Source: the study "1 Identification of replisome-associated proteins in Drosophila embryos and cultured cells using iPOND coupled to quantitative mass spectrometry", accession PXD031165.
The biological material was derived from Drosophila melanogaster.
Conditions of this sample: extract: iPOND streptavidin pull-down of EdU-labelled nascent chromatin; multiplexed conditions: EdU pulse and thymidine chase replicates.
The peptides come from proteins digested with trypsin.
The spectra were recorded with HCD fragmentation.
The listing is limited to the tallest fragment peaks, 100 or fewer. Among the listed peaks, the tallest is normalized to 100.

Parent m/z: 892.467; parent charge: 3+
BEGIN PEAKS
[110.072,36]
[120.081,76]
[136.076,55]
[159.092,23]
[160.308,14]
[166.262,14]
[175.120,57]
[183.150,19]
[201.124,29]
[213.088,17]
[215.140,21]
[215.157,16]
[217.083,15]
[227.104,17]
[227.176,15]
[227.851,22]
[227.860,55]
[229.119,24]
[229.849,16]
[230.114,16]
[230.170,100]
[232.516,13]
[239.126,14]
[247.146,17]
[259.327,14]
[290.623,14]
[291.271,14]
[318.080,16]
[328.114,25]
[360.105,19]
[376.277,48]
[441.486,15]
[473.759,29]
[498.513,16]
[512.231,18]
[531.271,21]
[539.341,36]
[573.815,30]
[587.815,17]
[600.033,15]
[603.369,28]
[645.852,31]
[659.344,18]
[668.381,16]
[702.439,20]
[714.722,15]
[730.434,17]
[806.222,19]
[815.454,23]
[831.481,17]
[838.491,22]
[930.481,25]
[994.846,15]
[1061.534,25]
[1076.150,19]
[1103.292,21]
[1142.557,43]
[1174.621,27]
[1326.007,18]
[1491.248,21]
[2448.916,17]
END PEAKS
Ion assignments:
* 376.277 = y1
* 539.341 = y2
* 668.381 = y3
* 815.454 = y4
* 930.481 = y5
* 1142.557 = y7
* 603.369 = b4
* 702.439 = b5
* 831.481 = b6
* 473.759 = b7++
* 1061.534 = b8
* 531.271 = b8++
* 1174.621 = b9
* 587.815 = b9++
* 328.114 = int. PDD
* 360.105 = int. EDD
* 120.081 = imm F
* 136.076 = imm Y
* 230.170 = tag ion
Peptide call: TSGK(+229.16)VEDDLIVFPDDFEYK(+229.16)
Posterior probability: 99%
Alternative assignments: none in contention
Formula: C117[13C]8H189N23[15N]2O39 | Monoisotopic mass: 2674.3784 Da | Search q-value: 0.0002 | From protein: Proteasomal ubiquitin receptor ADRM1 homolog (Rpn13, Q7K2G1) | Species: Drosophila melanogaster | Neutral mass: 2674.379 Da